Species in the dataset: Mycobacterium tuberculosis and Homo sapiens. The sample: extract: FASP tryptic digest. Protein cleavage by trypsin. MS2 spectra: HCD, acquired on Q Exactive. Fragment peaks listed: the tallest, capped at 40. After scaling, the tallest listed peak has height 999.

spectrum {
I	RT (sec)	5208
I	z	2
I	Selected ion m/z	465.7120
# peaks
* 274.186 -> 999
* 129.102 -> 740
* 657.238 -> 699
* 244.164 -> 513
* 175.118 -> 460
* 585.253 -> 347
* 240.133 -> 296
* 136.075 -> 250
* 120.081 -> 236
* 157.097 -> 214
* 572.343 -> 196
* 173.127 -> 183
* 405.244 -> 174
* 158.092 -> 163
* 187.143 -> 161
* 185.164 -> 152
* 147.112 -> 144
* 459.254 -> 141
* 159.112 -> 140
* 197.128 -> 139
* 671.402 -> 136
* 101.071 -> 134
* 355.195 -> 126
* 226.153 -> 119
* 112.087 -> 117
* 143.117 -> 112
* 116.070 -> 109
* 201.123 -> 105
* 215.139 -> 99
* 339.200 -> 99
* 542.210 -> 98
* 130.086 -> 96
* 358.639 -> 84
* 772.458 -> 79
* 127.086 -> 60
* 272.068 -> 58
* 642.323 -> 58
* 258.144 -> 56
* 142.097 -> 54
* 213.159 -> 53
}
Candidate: C[Pyro-carbamidomethyl]QNRDVR - 70%
Observed mass: 929.409 Da
What each peak is: 101.071 = Imm-Q; 112.087 = Imm-R-NH3; 158.092 = y1-NH3; 175.118 = y1; 272.068 = b2; 274.186 = y2; 542.210 = b4; 642.323 = y5-NH3; 657.238 = b5